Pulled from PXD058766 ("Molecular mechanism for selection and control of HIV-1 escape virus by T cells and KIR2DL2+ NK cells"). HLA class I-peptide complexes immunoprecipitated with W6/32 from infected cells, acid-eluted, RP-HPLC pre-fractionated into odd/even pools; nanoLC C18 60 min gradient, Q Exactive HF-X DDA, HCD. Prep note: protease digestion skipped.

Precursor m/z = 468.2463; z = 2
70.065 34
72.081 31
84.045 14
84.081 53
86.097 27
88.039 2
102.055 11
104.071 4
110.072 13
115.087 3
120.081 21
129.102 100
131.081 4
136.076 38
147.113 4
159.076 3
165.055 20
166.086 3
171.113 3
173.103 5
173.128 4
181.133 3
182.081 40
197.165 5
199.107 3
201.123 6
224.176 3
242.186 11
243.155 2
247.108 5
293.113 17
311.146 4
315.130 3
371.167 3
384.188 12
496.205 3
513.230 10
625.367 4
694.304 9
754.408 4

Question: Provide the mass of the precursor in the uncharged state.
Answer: M = (m/z − 1.00728) × 2 = 934.478 Da.

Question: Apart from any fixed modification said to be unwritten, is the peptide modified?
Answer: No, nothing to report.

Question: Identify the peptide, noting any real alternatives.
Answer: KIPTGQEY
Probability: 99%
Also possible: none close

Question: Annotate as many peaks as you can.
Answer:
70.065: imm. P
84.045: imm. E-H2O
84.081: imm. K-NH3
86.097: imm. L/I
102.055: imm. E
136.076: imm. Y
182.081: y1
224.176: b2-H2O
242.186: b2
293.113: y2-H2O
315.130: internal-GQE
384.188: internal-PTGQ
496.205: y4
513.230: internal-PTGQE
625.367: b6
694.304: y6
754.408: b7

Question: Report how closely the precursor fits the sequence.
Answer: The calculated m/z comes out at 468.2453, for an error of +2.2 ppm.

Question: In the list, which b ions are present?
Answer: b2, b6 and b7.

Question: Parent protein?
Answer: Calcium/calmodulin-dependent protein kinase type II subunit delta (CAMK2D, Q13557, Homo sapiens), residues 33 to 40.

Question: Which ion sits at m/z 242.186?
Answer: m/z 242.186 is labelled b2, which refers to the first 2 residues (KI), charge 1+.